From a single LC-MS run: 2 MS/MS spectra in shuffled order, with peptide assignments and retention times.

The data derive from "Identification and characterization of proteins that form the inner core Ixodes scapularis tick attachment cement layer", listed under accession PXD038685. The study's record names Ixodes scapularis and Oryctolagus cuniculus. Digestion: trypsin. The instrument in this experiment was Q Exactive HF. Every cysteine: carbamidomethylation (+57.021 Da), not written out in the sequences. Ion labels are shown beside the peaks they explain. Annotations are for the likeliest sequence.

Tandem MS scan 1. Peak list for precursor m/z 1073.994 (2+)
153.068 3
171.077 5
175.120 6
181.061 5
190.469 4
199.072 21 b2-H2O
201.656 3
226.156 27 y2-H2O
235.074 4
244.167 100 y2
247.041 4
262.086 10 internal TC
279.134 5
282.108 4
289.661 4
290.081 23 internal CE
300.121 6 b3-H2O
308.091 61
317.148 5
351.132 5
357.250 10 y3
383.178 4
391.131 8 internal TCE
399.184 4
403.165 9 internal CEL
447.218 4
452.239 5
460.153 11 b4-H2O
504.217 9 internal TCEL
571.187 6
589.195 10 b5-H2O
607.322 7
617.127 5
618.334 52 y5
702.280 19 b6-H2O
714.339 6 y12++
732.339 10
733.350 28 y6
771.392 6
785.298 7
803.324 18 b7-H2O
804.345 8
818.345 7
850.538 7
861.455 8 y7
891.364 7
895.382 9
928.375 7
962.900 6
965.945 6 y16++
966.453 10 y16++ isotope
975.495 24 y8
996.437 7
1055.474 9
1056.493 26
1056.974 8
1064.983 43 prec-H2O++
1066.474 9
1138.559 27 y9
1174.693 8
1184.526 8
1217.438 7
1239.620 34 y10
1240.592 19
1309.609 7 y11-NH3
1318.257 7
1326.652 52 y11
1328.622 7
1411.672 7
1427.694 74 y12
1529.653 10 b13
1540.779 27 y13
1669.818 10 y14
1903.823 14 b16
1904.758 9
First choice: ESTCELTSTYNKDTCLPK
Confidence: high
Other contenders: none found
tR = 64.3 min

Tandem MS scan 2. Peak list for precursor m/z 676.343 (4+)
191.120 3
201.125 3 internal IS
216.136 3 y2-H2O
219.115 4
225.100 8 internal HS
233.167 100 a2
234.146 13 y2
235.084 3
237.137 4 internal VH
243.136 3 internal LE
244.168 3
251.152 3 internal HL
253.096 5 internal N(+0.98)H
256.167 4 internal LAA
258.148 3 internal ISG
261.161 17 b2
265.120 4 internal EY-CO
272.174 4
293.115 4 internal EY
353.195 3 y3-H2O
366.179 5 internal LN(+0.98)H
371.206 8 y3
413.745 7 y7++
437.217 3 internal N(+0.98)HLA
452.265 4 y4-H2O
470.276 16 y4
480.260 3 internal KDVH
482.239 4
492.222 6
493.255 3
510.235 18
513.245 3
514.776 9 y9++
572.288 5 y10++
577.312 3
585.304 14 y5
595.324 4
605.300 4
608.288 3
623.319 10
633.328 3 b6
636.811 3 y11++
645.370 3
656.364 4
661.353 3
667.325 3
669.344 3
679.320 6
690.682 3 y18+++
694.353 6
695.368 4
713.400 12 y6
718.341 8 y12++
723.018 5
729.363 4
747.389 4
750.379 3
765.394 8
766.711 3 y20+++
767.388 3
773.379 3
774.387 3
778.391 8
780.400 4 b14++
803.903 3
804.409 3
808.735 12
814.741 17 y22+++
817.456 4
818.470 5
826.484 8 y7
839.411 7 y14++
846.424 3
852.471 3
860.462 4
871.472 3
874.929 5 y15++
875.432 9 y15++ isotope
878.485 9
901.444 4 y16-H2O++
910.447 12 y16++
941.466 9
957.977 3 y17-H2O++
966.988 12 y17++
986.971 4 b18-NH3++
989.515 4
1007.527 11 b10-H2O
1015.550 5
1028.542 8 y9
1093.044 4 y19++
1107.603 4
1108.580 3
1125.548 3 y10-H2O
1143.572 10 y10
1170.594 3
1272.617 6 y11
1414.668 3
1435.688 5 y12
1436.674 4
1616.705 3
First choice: FISGLN(+0.98)HLAALEYEDSDIKDVHSK
Confidence: fairly high
Other contenders: none found
tR = 82.7 min